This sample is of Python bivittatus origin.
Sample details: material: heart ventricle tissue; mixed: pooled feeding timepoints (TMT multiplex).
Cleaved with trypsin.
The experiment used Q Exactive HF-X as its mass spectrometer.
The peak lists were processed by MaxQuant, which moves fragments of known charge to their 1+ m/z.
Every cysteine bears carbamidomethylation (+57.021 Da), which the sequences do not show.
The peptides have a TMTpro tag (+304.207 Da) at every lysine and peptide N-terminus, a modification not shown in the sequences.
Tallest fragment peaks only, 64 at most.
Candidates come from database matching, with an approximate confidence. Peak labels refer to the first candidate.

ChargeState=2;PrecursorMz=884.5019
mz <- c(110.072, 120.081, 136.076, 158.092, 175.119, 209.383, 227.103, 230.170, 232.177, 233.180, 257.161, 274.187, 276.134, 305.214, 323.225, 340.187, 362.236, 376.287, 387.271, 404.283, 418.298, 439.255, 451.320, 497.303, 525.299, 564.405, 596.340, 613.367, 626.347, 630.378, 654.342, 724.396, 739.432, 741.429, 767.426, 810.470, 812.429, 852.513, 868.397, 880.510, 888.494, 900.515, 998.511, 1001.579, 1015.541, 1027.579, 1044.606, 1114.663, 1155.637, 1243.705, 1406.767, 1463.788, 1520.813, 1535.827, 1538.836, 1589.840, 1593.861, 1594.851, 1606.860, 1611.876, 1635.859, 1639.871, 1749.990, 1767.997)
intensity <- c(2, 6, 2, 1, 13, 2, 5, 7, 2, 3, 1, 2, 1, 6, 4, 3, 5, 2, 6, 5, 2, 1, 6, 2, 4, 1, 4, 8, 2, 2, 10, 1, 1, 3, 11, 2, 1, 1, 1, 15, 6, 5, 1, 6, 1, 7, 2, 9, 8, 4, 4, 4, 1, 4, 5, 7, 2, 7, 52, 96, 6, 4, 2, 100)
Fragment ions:
- 175.12: y1 +R
- 274.19: y2 +V
- 387.27: y3 +I
- 613.37: y5 +PE
- 741.43: y6 +Q
- 888.49: y7 +F
- 1001.58: y8 +L
- 1114.66: y9 +L
- 1243.71: y10 +E
- 1406.77: y11 +Y
- 362.24: b1 +G
- 525.30: b2 +Y
- 654.34: b3 +E
- 767.43: b4 +L
- 880.51: b5 +L
- 1027.58: b6 +F
- 1155.64: b7 +Q
- 158.09: y1-NH3
- 257.16: y2-NH3
- 596.34: y5-NH3
- 724.40: y6-NH3
- 497.30: a2
- 626.35: a3
- 739.43: a4
- 852.51: a5
- 1768.00: precursor
- 340.19: int. PEI
- 439.26: int. PEIV
- 120.08: immonium F
- 136.08: immonium Y
- 305.21: whole tag
Peptide call: GYELLFQPEIVR (secure, 99%)
Molecular formula: C77[13C]7H131N17[15N]2O22
Monoisotopic mass: 1766.9892 Da
Matched intensity: 50%
Backbone bonds with an ion: 10 of 11
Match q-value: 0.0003
Protein match: Catenin delta-1 (CTNND1, A0A9F3QW47)
Neutral mass: 1766.989 Da